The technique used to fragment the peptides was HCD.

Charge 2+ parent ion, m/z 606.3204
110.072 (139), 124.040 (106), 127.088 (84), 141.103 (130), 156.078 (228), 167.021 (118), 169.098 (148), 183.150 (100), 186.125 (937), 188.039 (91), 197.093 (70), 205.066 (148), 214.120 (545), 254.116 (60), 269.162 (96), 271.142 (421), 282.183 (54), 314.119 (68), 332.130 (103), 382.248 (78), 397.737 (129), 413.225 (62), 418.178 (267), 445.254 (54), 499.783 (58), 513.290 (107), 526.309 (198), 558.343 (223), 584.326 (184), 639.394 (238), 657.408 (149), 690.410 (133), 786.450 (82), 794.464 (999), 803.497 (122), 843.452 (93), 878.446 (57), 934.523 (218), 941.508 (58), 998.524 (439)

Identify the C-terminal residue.
Histidine, i.e. H.

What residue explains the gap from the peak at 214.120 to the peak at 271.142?
That is a gap of 57.022, so it matches glycine (G) (residue mass 57.021).

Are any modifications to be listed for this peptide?
Modified: yes (oxidation on M4).

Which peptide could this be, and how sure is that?
NVGM(ox)PIAMLLH - high, 99%

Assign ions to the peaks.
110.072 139 immonium H
124.040 106 unassigned
127.088 84 unassigned
141.103 130 unassigned
156.078 228 y1
167.021 118 unassigned
169.098 148 unassigned
183.150 100 unassigned
186.125 937 a2
188.039 91 unassigned
197.093 70 b2-NH3
205.066 148 int GM(ox)
214.120 545 b2
254.116 60 b3-NH3
269.162 96 y2
271.142 421 b3
282.183 54 int PIA
314.119 68 unassigned
332.130 103 unassigned
382.248 78 y3
397.737 129 y7++
413.225 62 int PIAM
418.178 267 b4
445.254 54 unassigned
499.783 58 unassigned
513.290 107 y4
526.309 198 int PIAML
558.343 223 unassigned
584.326 184 y5
639.394 238 int PIAMLL
657.408 149 unassigned
690.410 133 unassigned
786.450 82 unassigned
794.464 999 y7
803.497 122 unassigned
843.452 93 unassigned
878.446 57 unassigned
934.523 218 y9-CH4SO
941.508 58 y8
998.524 439 y9

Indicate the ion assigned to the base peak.
Assignment for m/z 794.464: y7, i.e. the last 7 residues (PIAMLLH), charge 1+.

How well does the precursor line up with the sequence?
The error is +5.0 ppm relative to the theoretical m/z of 606.3174.

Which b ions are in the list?
b2, b3 and b4.